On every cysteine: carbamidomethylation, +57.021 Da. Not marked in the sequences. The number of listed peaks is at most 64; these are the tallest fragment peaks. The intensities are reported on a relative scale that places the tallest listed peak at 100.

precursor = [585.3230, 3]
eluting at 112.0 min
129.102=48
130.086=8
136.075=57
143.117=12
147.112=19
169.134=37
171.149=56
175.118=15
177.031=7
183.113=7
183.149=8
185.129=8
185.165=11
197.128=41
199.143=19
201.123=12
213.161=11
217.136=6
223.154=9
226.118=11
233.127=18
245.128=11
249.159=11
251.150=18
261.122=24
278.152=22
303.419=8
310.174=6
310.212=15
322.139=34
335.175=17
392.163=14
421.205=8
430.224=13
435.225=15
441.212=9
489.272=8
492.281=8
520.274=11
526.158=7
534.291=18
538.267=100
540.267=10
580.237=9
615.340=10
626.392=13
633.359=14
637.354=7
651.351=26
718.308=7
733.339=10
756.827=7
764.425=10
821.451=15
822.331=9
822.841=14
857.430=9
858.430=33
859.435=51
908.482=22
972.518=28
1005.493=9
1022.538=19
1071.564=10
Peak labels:
ion	m/z
y1-18	129.102
y1-17	130.086
immonium Y	136.075
y1	147.112
a2	171.149
VT-18 internal	183.113
LV-28 internal	185.165
b2	199.143
VT internal	201.123
LV internal	213.161
PY-28 internal	233.127
PY internal	261.122
y2	278.152
TGY internal	322.139
PYM internal	392.163
VTGY internal	421.205
TGYL internal	435.225
y3	441.212
a5	492.281
b5	520.274
y4	538.267
b6	633.359
y5	651.351
y7	821.451
y8	908.482
b10-18	972.518
y9	1022.538
Sequence: VVTGYLVNSGLLPYMK, confident
PTMs: none
Error: -0.7 ppm
Matched intensity: 56%
Backbone bonds with an ion: 11 of 15
From protein: Aconitate hydratase (BATR1942_07030, A0ABM5LX00)
Location: 489-504
Neutral mass: 1752.947 Da

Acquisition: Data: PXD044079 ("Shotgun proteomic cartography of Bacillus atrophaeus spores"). Sample species: Bacillus atrophaeus ATCC 9372. The sample: strain: ATCC 9372; material: spores; extract: SDS-PAGE single band, trypsin digest. enzyme=trypsin. MS instrument: Q Exactive HF.